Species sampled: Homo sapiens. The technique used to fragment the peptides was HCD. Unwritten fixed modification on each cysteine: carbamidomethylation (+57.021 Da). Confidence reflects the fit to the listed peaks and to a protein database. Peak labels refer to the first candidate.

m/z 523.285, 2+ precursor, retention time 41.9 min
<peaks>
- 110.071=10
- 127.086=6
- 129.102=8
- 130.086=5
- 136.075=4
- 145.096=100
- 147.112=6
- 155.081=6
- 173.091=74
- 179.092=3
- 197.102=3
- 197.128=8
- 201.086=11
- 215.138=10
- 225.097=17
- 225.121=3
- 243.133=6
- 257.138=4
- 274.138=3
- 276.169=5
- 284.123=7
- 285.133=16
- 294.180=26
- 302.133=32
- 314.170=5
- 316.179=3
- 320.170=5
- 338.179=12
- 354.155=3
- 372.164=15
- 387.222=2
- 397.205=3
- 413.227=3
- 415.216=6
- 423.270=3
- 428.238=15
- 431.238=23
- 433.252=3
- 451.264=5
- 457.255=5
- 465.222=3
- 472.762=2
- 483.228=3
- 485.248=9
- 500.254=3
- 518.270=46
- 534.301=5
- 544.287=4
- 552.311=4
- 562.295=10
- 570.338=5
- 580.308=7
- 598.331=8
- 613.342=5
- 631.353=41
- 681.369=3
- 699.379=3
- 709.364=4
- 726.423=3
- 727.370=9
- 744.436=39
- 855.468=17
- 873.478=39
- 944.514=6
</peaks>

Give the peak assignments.
- 147.112: y1 +K
- 294.180: y2 +F
- 431.238: y3 +H
- 518.270: y4 +S
- 631.353: y5 +L
- 316.179: y5(2+)
- 744.436: y6 +L
- 873.478: y7 +E
- 944.514: y8 +A
- 472.762: y8(2+)
- 173.091: b2 +TA
- 302.133: b3 +E
- 415.216: b4 +L
- 129.102: y1-18
- 130.086: y1-17
- 276.169: y2-18
- 413.227: y3-18
- 500.254: y4-18
- 613.342: y5-18
- 726.423: y6-18
- 855.468: y7-18
- 428.238: y7-18(2+)
- 155.081: b2-18
- 284.123: b3-18
- 397.205: b4-18
- 145.096: a2
- 274.138: a3
- 387.222: a4
- 197.102: SH-28 internal
- 201.086: AE internal
- 215.138: EL-28 internal
- 225.097: SH internal
- 225.121: EL-18 internal
- 243.133: EL internal
- 257.138: HF-28 internal
- 285.133: HF internal
- 314.170: AEL internal
- 320.170: LSH-18 internal
- 338.179: LSH internal
- 354.155: SHF-18 internal
- 372.164: SHF internal
- 451.264: LLSH internal
- 485.248: LSHF internal
- 110.071: imm H

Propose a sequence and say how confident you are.
- TAELLSHFK | 99%

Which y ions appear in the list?
y1, y2, y3, y4, y5, y6, y7 and y8.

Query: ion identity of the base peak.
m/z 145.096 is identified as a2, representing the first 2 residues (TA), charge 1+, minus CO.

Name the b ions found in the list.
b2, b3 and b4.